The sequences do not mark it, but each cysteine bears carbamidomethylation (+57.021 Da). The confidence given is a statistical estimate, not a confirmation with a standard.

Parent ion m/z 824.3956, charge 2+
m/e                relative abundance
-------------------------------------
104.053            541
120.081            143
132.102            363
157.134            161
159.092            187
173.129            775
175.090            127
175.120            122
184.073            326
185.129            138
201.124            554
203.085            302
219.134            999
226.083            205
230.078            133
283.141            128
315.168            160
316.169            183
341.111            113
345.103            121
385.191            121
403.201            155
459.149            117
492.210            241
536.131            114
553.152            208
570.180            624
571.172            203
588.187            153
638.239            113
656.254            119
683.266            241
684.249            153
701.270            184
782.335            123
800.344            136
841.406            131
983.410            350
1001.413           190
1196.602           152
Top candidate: ENDNDIVNSIMALSI - 90%
Formula: C68H114N18O27S
Monoisotopic mass: 1646.7822 Da
Precursor mass error: -3.3 ppm
Source protein: Nascent polypeptide-associated complex subunit alpha (npc-1, Q7SI17)
Position in protein: 186-200
Neutral mass: 1646.777 Da
Fragment matches:
y1 132.102
y2 219.134
b5 588.187
b6 701.270
b7 800.344
b9 1001.413
y2-H2O 201.124
b2-H2O 226.083
b3-H2O 341.111
b5-H2O 570.180
b5-NH3 571.172
b6-H2O 683.266
b6-NH3 684.249
b7-H2O 782.335
b9-H2O 983.410
internal-AL-CO 157.134
internal-MA-CO 175.090
internal-AL 185.129
internal-MA 203.085
internal-ND 230.078
internal-NSI 315.168
internal-IMA 316.169
internal-DND 345.103
internal-SIMA 403.201
internal-NDND 459.149
imm M 104.053

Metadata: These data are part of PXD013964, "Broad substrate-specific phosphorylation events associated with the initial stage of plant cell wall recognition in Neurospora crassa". This sample is of Neurospora crassa origin. Recorded for this sample: strain: FGSC 2489; genotype: wild type; medium: Vogel's salts, pre-grown on 2% sucrose; treatment: D-galacturonic acid + L-rhamnose; dose: 1 mM each; time: 2 minute. Proteins were proteolysed with trypsin. Mass spectrometer used: Q Exactive.